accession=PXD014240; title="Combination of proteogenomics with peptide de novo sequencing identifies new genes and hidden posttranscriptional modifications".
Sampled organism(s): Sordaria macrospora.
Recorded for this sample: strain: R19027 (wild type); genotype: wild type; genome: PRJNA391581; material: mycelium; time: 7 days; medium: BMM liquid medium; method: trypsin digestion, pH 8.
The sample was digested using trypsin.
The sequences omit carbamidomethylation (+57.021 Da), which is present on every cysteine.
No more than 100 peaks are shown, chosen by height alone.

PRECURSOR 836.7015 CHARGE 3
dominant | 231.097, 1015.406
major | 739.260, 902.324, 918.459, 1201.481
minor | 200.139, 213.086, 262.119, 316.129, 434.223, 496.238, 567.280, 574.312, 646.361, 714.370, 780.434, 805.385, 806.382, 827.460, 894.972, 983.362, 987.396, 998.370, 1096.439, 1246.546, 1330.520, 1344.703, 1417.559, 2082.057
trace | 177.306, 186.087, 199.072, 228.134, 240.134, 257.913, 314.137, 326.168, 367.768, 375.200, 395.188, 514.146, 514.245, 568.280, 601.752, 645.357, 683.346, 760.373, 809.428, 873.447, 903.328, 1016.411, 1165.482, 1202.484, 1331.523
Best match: HNDDEQYIWESSAGGTFNIIPD
Certainty: 90%
Also possible: -
Modified residues: none | Chemical formula: C110H154N28O40 | Share of listed intensity explained: 63% | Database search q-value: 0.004 | Measured neutral mass: 2507.083 Da | Residues whose order the peaks leave open: H1-Q6, S12-I20, P21-D22
Labelled peaks:
186.087  AGG internal
200.139  NI-CO internal
213.086  y2-H2O
228.134  NI internal
231.097  y2
262.119  FN internal
316.129  WE internal
326.168  y3-H2O
375.200  FNI internal
739.260  b6
902.324  b7
903.328  b7 isotope
998.370  b8-NH3
1015.406  b8
1016.411  b8 isotope
1201.481  b9
1202.484  b9 isotope
1330.520  b10
1331.523  b10 isotope
1417.559  b11